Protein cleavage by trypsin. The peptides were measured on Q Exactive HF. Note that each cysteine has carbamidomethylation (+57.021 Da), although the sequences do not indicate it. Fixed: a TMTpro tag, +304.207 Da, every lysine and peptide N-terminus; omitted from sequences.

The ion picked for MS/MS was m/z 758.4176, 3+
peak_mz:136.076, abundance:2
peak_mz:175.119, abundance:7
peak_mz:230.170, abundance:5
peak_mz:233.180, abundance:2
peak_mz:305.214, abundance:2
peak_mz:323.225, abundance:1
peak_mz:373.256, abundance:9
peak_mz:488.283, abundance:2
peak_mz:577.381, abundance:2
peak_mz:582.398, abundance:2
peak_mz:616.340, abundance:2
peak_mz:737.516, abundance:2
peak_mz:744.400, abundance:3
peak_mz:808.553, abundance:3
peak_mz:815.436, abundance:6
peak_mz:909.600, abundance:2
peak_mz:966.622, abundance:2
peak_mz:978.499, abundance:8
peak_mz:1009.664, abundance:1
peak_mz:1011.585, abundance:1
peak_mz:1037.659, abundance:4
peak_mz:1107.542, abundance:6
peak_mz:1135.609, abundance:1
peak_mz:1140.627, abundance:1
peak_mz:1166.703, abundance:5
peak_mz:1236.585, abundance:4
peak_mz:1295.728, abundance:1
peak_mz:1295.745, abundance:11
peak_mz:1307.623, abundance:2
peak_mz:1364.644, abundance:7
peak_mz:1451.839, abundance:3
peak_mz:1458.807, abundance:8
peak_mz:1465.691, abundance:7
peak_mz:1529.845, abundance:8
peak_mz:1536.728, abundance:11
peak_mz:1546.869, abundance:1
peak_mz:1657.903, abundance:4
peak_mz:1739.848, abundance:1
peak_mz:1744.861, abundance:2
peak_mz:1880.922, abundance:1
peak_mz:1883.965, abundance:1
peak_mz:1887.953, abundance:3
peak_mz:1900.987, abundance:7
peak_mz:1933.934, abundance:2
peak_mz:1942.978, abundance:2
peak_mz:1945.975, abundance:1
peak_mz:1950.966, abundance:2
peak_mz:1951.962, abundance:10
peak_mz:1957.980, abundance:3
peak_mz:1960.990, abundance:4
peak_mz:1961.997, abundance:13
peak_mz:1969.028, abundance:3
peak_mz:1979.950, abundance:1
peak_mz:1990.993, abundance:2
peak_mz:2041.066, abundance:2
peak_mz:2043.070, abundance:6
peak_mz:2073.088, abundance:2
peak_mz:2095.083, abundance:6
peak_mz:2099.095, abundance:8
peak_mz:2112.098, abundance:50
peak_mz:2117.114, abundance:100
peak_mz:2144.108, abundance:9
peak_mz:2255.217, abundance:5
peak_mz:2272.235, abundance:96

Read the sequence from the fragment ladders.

The precursor ion (m/z 758.4176, charge 3+) has a neutral mass of 2272.231 Da.

Take water plus a proton (19.018) as the start and read the y series from the C-terminus:
y1 175.119: +156.101 = R
y3 373.256: +198.137 = perhaps V + V
y4 488.283: +115.027 = D
y5 616.340: +128.057 = Q
y6 744.400: +128.060 = Q
y7 815.436: +71.036 = A
y8 978.499: +163.063 = Y
y9 1107.542: +129.043 = E
y10 1236.585: +129.043 = E
y11 1307.623: +71.038 = A
y12 1364.644: +57.021 = G
y13 1465.691: +101.047 = T
y14 1536.728: +71.037 = A
Subtract the last y ion from the whole peptide (MH+): 736.51 = K(+304.21) with the terminal +304.21

In the b series, reading runs from the N-terminus and begins at a proton (1.007):
b1 737.516: +736.509 = K(+304.21) with the terminal +304.21
b2 808.553: +71.037 = A
b3 909.600: +101.047 = T
b4 966.622: +57.022 = G
b5 1037.659: +71.037 = A
b6 1166.703: +129.044 = E
b7 1295.745: +129.042 = E
b8 1458.807: +163.062 = Y
b9 1529.845: +71.038 = A
b10 1657.903: +128.058 = Q
b12 1900.987: +243.084 = tentatively D + Q, or E + N, or G + W, order unknown
Difference between MH+ less water and the last b ion: 354.24 = a gap that this step does not resolve

Together the steps give KATGAEEYAQQD{198.137}R, with each open stretch written as its mass.

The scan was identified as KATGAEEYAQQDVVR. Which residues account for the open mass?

198.137 Da is VV, whose residues add up to 198.137.
The whole peptide comes to 2272.231 Da, against 2272.231 measured.

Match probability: 0.99
What each peak is: immonium Y 136.076 | y1 175.119 | cleaved tag 305.214 | y3 373.256 | y4 488.283 | y5 616.340 | b1 737.516 | y6 744.400 | b2 808.553 | y7 815.436 | b3 909.600 | b4 966.622 | y8 978.499 | a5 1009.664 | b5 1037.659 | y9 1107.542 | b6 1166.703 | y10 1236.585 | b7 1295.745 | y11 1307.623 | y12 1364.644 | b8 1458.807 | y13 1465.691 | b9 1529.845 | y14 1536.728 | b10 1657.903 | b12-NH3 1883.965 | b12 1900.987